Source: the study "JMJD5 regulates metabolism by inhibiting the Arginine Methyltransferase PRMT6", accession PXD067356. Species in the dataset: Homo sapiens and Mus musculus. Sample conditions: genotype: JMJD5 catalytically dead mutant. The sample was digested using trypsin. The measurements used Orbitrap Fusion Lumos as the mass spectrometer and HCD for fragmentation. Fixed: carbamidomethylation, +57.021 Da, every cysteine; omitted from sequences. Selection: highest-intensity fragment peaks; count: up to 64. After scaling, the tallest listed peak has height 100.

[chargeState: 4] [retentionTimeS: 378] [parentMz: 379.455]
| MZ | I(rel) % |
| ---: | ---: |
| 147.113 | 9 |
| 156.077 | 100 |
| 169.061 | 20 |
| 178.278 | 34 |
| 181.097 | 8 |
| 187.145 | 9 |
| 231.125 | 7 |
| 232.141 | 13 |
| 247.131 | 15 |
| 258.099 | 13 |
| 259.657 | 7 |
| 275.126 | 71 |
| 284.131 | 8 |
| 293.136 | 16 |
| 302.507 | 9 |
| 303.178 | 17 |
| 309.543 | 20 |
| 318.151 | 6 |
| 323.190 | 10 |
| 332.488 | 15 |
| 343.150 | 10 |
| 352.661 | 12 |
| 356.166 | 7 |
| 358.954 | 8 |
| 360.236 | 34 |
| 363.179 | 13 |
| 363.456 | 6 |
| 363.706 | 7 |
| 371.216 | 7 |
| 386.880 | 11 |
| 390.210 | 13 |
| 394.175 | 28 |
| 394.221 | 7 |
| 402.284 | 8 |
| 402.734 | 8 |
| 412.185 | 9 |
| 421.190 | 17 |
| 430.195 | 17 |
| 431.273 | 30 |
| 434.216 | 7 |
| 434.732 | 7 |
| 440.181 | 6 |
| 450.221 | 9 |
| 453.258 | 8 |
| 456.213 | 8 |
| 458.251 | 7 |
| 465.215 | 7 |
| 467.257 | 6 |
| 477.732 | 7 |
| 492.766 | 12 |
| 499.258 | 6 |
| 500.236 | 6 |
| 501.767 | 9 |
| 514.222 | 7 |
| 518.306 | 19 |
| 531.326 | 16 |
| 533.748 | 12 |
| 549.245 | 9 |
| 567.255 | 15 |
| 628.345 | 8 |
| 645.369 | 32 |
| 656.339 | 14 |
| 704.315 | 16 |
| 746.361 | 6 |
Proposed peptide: HREM(ox)RGLTSAGRK, probability 0.90
Elemental formula: C60H107N25O19S
Intensity explained: 13%
Species: Homo sapiens
Ions assigned: y1 = 147.11 | y5(2+) = 259.66 | y3 = 360.24 | precursor-CH4SO(4+) = 363.46 | precursor-CH4SO(4+) 13C = 363.71 | y4 = 431.27 | b8(2+) = 499.26 | y5 = 518.31